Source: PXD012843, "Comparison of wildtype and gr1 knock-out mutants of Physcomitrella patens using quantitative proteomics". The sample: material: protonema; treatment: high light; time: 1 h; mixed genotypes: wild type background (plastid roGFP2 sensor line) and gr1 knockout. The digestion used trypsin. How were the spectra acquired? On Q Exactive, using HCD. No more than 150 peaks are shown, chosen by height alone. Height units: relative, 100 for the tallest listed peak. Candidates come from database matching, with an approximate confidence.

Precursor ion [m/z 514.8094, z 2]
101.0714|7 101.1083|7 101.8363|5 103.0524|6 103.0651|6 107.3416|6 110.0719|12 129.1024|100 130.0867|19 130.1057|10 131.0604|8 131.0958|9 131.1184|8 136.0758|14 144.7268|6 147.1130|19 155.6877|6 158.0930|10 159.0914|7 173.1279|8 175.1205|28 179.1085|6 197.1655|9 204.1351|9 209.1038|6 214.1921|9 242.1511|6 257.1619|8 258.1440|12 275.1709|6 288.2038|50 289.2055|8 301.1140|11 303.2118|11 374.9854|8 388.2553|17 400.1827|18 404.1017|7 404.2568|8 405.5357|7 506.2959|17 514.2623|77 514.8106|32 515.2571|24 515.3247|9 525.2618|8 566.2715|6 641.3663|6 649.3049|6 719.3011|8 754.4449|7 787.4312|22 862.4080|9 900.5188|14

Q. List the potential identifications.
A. KIDNAVLQK - firm, 99%

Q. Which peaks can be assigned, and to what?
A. 101.0714 -> imm(Q), 101.1083 -> a1+, 129.1024 -> y1-H2O+, 130.0867 -> y1-NH3+, 130.1057 -> y1-H2O+ iso1, 147.1130 -> y1+, 214.1921 -> a2+, 257.1619 -> y2-H2O+, 258.1440 -> y2-NH3+, 275.1709 -> y2+, 301.1140 -> int DNA, 388.2553 -> y3+, 400.1827 -> int DNAV, 506.2959 -> prec-NH3++, 514.8106 -> prec++, 525.2618 -> b5-NH3+, 641.3663 -> b6+, 754.4449 -> b7+, 787.4312 -> y7+, 900.5188 -> y8+

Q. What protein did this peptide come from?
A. Reticulon-like protein (LOC112279908, A9TWT4), residues 221 to 229 (shared; other genes: 1).

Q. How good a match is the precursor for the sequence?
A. By calculation the m/z is 514.8086, which means an error of +1.6 ppm.

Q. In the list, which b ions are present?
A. b6 and b7.

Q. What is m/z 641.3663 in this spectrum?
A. mz=641.3663; ion=b6+; description=the first 6 residues (KIDNAV), charge 1+